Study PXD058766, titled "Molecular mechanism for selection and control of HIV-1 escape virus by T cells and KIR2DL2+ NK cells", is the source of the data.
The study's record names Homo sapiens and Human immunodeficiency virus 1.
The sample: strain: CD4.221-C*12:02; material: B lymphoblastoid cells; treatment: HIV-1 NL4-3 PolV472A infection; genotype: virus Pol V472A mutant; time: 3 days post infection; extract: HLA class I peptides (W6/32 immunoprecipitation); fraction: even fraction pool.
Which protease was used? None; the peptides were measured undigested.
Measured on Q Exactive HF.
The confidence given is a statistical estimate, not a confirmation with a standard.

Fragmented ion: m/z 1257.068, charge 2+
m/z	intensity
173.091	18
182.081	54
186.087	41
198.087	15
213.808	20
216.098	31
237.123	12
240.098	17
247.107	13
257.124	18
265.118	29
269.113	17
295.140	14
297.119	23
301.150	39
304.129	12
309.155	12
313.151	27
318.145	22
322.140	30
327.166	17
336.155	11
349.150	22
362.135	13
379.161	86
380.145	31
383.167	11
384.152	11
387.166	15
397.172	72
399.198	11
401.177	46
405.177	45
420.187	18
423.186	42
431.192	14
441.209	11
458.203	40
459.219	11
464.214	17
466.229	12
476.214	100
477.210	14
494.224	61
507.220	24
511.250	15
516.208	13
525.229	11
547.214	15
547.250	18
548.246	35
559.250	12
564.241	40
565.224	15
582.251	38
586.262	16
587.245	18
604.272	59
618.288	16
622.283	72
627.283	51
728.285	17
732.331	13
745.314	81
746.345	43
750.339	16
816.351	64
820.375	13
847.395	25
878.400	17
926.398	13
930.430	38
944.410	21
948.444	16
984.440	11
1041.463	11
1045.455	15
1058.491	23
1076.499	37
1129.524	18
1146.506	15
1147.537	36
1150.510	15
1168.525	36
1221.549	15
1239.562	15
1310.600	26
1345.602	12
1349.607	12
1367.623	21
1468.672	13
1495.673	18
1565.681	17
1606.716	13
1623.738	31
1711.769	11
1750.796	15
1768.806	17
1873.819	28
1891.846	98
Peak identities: 182.081 (y1 +Y), 269.113 (y2 +S), 397.172 (y3 +Q), 525.229 (y4 +Q), 582.251 (y5 +G), 745.314 (y6 +Y), 816.351 (y7 +A), 944.410 (y8 +Q), 1045.455 (y9 +T), 1146.506 (y10 +T), 1345.602 (y12 +AQ), 1565.681 (y14 +GY), 1891.846 (y17 +PTQ), 322.140 (b3 +SAY), 423.186 (b4 +T), 494.224 (b5 +A), 622.283 (b6 +Q), 820.375 (b8 +PT), 948.444 (b9 +Q), 1168.525 (b11 +GY), 1239.562 (b12 +A), 1367.623 (b13 +Q), 1468.672 (b14 +T), 1768.806 (b17 +TQA), 379.161 (y3-H2O), 380.145 (y3-NH3), 507.220 (y4-H2O), 564.241 (y5-H2O), 565.224 (y5-NH3), 728.285 (y6-NH3), 926.398 (y8-H2O), 1873.819 (y17-H2O), 304.129 (b3-H2O), 405.177 (b4-H2O), 476.214 (b5-H2O), 604.272 (b6-H2O), 930.430 (b9-H2O), 1150.510 (b11-H2O), 1221.549 (b12-H2O), 1349.607 (b13-H2O), 1750.796 (b17-H2O), 466.229 (a5), 173.091 (int. TA), 186.087 (int. QG), 198.087 (int. QS-H2O), 216.098 (int. QS), 237.123 (int. YT-CO), 247.107 (int. YT-H2O), 257.124 (int. QQ), 265.118 (int. YT), 301.150 (int. TAQ), 309.155 (int. QPT-H2O), 318.145 (int. AYT-H2O), 327.166 (int. QPT), 336.155 (int. AYT), 349.150 (int. QGY), 401.177 (int. GQQS), 420.187 (int. QGYA), 459.219 (int. QTTQ), 464.214 (int. YTAQ), 477.210 (int. YGQQ), 547.250 (int. PTQGY), 618.288 (int. PTQGYA)
Assignment: SAYTAQPTQGYAQTTQAYGQQSY 0.99
Modifications: none
Molecular formula: C109H157N29O40
Intensity explained: 71%
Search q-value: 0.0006